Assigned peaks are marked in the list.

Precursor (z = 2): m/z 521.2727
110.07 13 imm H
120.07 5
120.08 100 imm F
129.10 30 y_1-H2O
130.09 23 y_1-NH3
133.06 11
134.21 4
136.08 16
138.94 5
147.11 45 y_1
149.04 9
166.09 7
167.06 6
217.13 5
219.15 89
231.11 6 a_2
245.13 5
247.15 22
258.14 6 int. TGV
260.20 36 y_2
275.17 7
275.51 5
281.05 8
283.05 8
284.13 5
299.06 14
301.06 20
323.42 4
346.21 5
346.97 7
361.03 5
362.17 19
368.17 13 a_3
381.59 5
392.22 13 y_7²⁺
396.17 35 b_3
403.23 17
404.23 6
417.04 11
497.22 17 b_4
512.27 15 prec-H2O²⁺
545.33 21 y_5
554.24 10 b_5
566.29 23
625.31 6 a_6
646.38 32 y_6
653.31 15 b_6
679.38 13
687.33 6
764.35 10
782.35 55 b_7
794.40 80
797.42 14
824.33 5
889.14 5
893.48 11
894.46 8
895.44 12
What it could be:
  [-17.0265]-QFHTGVEIK - 99%
Mods: cyclisation to pyroglutamate on the N-terminus; Elemental formula: C48H72N12O14; Precursor error: +1.7 ppm; Explained intensity: 49%; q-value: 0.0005; Species: Homo sapiens; Observed mass: 1040.531 Da; Order not shown by the fragments: Q1-F2

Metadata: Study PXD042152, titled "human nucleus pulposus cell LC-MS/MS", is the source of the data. Taxonomy: Homo sapiens. NP-40 lysis, immunoprecipitation with target antibody or IgG on protein A/G beads, SDS-PAGE, in-gel reduction, alkylation and tryptic digestion; LC-MS/MS on Q Exactive; search with Proteome Discoverer/Mascot including lysine monomethylation. Sample conditions: material: nucleus pulposus cells; treatment: antibody immunoprecipitation; extract: co-immunoprecipitate, SDS-PAGE in-gel digest. Protease: trypsin. MS instrument: Q Exactive | fragmentation: HCD.